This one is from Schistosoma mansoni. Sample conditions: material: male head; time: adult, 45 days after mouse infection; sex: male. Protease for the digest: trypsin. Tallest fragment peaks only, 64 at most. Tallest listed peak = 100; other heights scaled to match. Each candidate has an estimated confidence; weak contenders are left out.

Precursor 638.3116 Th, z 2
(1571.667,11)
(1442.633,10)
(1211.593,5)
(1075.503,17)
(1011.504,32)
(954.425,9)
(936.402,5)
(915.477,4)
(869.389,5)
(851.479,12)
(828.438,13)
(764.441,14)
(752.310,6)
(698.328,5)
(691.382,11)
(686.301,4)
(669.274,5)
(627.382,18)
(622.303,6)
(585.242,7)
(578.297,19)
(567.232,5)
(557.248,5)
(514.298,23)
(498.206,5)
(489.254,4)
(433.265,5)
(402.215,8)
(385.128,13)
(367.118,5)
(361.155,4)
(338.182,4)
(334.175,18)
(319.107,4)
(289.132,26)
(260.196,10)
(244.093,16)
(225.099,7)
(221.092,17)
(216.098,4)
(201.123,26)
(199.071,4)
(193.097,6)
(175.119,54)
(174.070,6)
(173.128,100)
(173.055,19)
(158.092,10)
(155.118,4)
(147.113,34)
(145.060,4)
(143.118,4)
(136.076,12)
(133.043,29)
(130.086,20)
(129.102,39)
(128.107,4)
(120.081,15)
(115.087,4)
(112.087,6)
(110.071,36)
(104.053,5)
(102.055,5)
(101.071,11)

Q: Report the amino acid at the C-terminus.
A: K, that is, lysine.

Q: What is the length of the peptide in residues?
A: Its length is 11 residues.

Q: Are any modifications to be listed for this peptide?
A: Modified: yes (carbamidomethylation on C3 and oxidation on M9).

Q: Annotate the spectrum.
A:
| m/z | ion |
|---|---|
| 147.113 | y1+ +K |
| 260.196 | y2+ +I |
| 578.297 | y5+ +GNM(ox) |
| 691.382 | y6+ +I |
| 828.438 | y7+ +H |
| 915.477 | y8+ +S |
| 1075.503 | y9+ +C(cam) |
| 201.123 | b2+ +TV |
| 361.155 | b3+ +C(cam) |
| 585.242 | b5+ +SH |
| 698.328 | b6+ +I |
| 869.389 | b8+ +GN |
| 129.102 | y1-H2O+ |
| 130.086 | y1-NH3+ |
| 514.298 | y5-CH4SO+ |
| 627.382 | y6-CH4SO+ |
| 764.441 | y7-CH4SO+ |
| 851.479 | y8-CH4SO+ |
| 1011.504 | y9-CH4SO+ |
| 567.232 | b5-H2O+ |
| 173.128 | a2+ |
| 557.248 | a5+ |
| 319.107 | internal GNM(ox) |
| 338.182 | internal SHI |
| 367.118 | internal C(cam)SH-H2O |
| 385.128 | internal C(cam)SH |
| 104.053 | imm M |
| 110.071 | imm H |
| 133.043 | imm C(cam) |

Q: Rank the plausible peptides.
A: TVC(cam)SHIGNM(ox)IK
ID confidence: 99%